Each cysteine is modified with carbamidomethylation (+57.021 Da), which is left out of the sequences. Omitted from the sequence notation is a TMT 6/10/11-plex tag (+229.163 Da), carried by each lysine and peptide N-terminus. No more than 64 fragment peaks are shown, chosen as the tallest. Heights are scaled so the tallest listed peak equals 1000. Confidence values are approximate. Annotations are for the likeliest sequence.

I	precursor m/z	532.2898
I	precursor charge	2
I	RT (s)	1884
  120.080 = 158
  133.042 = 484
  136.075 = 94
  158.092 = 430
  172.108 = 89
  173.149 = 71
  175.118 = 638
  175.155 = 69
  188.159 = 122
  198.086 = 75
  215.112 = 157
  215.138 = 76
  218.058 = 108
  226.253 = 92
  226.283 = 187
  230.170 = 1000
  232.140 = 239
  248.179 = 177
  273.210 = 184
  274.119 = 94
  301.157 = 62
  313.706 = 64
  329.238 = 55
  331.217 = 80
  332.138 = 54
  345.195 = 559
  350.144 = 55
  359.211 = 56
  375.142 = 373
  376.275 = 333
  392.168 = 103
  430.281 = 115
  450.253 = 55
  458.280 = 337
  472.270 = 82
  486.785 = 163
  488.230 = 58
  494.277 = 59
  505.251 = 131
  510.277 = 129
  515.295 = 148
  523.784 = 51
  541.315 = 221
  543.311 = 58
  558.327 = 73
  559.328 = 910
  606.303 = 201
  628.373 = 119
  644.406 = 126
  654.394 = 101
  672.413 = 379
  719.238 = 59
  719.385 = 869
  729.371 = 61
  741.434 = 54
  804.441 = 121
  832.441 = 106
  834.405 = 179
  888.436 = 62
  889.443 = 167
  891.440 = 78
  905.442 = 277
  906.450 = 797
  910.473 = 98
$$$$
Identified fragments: {"y1": 175.118, "y2": 232.140, "y3": 392.168, "y4": 505.251, "y5": 606.303, "y6": 719.385, "b1": 345.195, "b2": 458.280, "b3": 559.328, "b4": 672.413, "b5": 832.441, "y1-NH3": 158.092, "y2-NH3": 215.112, "y3-NH3": 375.142, "y4-NH3": 488.230, "b3-H2O": 541.315, "b4-H2O": 654.394, "a2": 430.281, "a5": 804.441, "LT internal": 215.138, "CG internal": 218.058, "LC internal": 274.119, "Imm-C(cam)": 133.042, "intact tag": 230.170}
Candidates:
* DLTLCGR (0.99)
Mods: only the fixed ones
Molecular formula: C41[13C]4H79N12[15N]O14S
Monoisotopic mass: 1062.5695 Da
Bond coverage: 6 of 6
From protein: Pantothenate kinase 2, mitochondrial (PANK2, Q9BZ23)

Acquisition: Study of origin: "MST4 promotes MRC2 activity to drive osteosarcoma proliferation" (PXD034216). Sample organism: Homo sapiens. Recorded for this sample: strain: SaOS-2; material: osteosarcoma cells; tmt mix: MST4 overexpression and empty vector control, three replicates each. Enzymatic digestion was performed using trypsin. The spectra come from Orbitrap Fusion, and fragmentation was by HCD.